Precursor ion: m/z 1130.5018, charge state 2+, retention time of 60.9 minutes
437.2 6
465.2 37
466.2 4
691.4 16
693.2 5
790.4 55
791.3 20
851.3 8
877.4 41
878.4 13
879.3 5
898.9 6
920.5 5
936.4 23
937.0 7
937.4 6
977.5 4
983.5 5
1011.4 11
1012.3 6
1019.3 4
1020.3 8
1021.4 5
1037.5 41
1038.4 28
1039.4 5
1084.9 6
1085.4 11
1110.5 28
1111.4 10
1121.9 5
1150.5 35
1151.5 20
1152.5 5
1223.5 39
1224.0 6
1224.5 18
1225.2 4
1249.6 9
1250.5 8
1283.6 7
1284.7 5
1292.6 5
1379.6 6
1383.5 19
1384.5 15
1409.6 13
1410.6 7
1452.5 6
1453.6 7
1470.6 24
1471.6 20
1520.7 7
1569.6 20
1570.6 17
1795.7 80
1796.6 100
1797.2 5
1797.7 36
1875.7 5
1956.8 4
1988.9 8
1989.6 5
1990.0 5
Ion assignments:
- 693.2: y6
- 790.4: y7
- 877.4: y8
- 1037.5: y9
- 1150.5: y10
- 1249.6: y11
- 1409.6: y12
- 1569.6: y13
- 1795.7: y15
- 898.9: y15^2
- 465.2: b1
- 691.4: b3
- 851.3: b4
- 1011.4: b5
- 1110.5: b6
- 1223.5: b7
- 1383.5: b8
- 1470.6: b9
- 1988.9: b14
- 1452.5: b9-H2O
- 1453.6: b9-NH3
- 437.2: a1
- 983.5: a5
- 466.2: b1 13C
- 791.3: y7 13C
- 878.4: y8 13C
- 1012.3: b5 13C
- 1038.4: y9 13C
- 1111.4: b6 13C
- 1151.5: y10 13C
- 1250.5: y11 13C
- 1384.5: b8 13C
- 1410.6: y12 13C
- 1471.6: b9 13C
- 1570.6: y13 13C
- 1796.6: y15 13C
Peptide call: (tmtpro)-C(cam)PEC(cam)C(cam)VIC(cam)SPGSYNPR 0.99
Formula: C86[13C]7H147N25[15N]2O30S4 | Calculated mass: 2258.9866 Da | Precursor mass error: +1.1 ppm | Share of listed intensity explained: 78% | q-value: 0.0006 | Protein: Zona pellucida binding protein (ZPBP, A0A5F7Z7R6) | Taxon: Macaca mulatta | Measured neutral mass: 2258.989 Da

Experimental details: Taxon: Macaca mulatta. Adult male rhesus macaques consumed daily THC edibles with stepwise dose increases, then stopped THC; each animal served as its own control. Seminal fluid was sampled before THC, at moderate and heavy THC doses, and after discontinuation, and compared by TMT quantitative proteomics. Sample conditions: run type: fraction series; material: seminal fluid; mixed conditions: pre-THC, moderate THC, heavy THC and post-discontinuation samples plus pooled reference. The digesting enzyme was trypsin. Mass spectrometer: Orbitrap Fusion. Low-resolution MS/MS; allow 0.5 m/z on fragment masses.